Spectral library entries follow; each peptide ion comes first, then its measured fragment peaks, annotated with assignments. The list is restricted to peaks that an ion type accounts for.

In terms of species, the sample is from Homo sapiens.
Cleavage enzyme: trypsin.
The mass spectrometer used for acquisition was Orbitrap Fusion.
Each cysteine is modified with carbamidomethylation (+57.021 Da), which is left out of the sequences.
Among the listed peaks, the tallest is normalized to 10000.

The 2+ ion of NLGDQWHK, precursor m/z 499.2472
129.1021: 641 (y1-H2O)
130.0861: 674 (y1-NH3)
147.1127: 1012 (y1)
200.1395: 10000 (a2)
211.1081: 608 (b2-NH3)
228.1346: 1161 (b2)
266.1614: 1776 (y2-H2O)
284.1721: 3528 (y2)
301.1137: 768 (internal-GDQ)
324.1464: 915 (internal-WH)
385.6852: 473 (y6++)
442.2252: 469 (y7++)
452.2051: 378 (internal-QWH)
470.2512: 745 (y3)
487.1963: 517 (internal-GDQW)
580.3013: 926 (y4-H2O)
581.2882: 1009 (y4-NH3)
598.3090: 1013 (y4)
713.3385: 798 (y5)
752.3436: 780 (y6-H2O)
770.3592: 7959 (y6)
883.4425: 582 (y7)
Chance of being right: 99%

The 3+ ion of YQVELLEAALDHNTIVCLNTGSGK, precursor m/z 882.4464
136.0757: 10000 (Imm-Y)
275.1035: 1742 (b2-NH3)
292.1299: 8008 (b2)
342.2037: 1488 (internal-VEL)
348.1891: 1660 (y4)
373.1881: 891 (b3-H2O)
391.1986: 1010 (b3)
449.2335: 1801 (y5)
563.2780: 2147 (y6)
676.3660: 1168 (y7)
836.3932: 3286 (y8)
935.4651: 3057 (y9)
1048.5470: 1400 (y10)
1063.5540: 1439 (y20++)
1128.0760: 1780 (y21++)
1177.6090: 1562 (y22++)
1263.6290: 1868 (y12)
1515.7280: 1530 (y14)
Chance of being right: 99%

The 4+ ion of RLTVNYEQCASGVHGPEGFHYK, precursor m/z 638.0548
120.0807: 641 (Imm-F)
129.1020: 1986 (y1-H2O)
133.0429: 1066 (Imm-C(cam))
136.0756: 8695 (Imm-Y)
147.1125: 649 (y1)
310.1772: 1420 (y2)
371.2412: 2335 (b3)
442.3144: 1340 (a4)
447.2342: 1299 (y3)
470.3105: 2714 (b4)
536.2557: 2584 (y9++)
556.3580: 1146 (a5)
584.3535: 10000 (b5)
719.4218: 5158 (a6)
747.4160: 3092 (b6)
828.8671: 998 (y15-NH3++)
848.4660: 2474 (a7)
859.4335: 1168 (b7-NH3)
876.4581: 3200 (b7)
877.4196: 1163 (y7)
934.4431: 4318 (y8)
1071.5000: 1532 (y9)
Chance of being right: 99%